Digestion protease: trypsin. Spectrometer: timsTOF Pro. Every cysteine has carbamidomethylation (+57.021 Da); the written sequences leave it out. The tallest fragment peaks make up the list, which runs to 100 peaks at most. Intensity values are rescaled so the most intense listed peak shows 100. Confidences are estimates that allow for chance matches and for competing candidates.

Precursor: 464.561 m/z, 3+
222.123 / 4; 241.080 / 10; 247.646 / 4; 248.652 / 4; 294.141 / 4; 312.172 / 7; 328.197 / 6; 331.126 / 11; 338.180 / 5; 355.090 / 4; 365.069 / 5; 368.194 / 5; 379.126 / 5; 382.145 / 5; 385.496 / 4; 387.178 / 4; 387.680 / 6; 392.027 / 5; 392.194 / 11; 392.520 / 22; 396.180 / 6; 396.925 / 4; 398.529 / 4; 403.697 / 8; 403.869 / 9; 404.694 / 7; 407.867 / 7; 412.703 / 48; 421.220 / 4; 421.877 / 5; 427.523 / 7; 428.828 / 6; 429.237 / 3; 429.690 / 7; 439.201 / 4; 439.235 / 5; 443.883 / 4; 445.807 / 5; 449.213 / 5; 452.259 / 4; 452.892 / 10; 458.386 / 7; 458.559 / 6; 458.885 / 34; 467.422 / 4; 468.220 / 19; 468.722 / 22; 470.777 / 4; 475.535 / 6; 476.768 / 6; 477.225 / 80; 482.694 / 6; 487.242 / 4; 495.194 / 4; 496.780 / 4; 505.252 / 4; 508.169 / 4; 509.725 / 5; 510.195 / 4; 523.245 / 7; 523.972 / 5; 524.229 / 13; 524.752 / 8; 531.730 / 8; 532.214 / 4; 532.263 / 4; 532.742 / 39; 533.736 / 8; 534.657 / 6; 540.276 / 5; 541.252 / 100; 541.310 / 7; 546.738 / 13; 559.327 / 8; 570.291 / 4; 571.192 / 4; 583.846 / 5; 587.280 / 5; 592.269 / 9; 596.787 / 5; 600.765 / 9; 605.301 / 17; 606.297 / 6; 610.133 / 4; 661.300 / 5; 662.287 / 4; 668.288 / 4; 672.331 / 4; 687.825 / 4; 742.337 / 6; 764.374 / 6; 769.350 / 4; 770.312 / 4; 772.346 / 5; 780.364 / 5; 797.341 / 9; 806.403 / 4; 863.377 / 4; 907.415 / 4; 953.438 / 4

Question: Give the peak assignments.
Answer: {"541.25": "y8++", "477.23": "y7++", "412.70": "y6++", "532.74": "y8-NH3++", "458.89": "prec-NH3+++", "468.72": "y7-H2O++ isotope", "468.22": "y7-H2O++", "605.30": "y9++", "331.13": "int. ESN", "600.77": "b10-NH3++", "403.87": "y9+++", "403.70": "y6-H2O++", "312.17": "y4++", "328.20": "int. AKQ", "458.56": "prec-H2O+++", "606.30": "y4-NH3+", "439.24": "b4+", "449.21": "int. EYR", "596.79": "y9-NH3++", "294.14": "b3-NH3+", "421.22": "b4-H2O+", "769.35": "b7+", "247.65": "y3++", "806.40": "y6-H2O+", "953.44": "y7+"}

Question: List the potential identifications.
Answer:
1. (pyro)-QAKQESNEYRR - 99%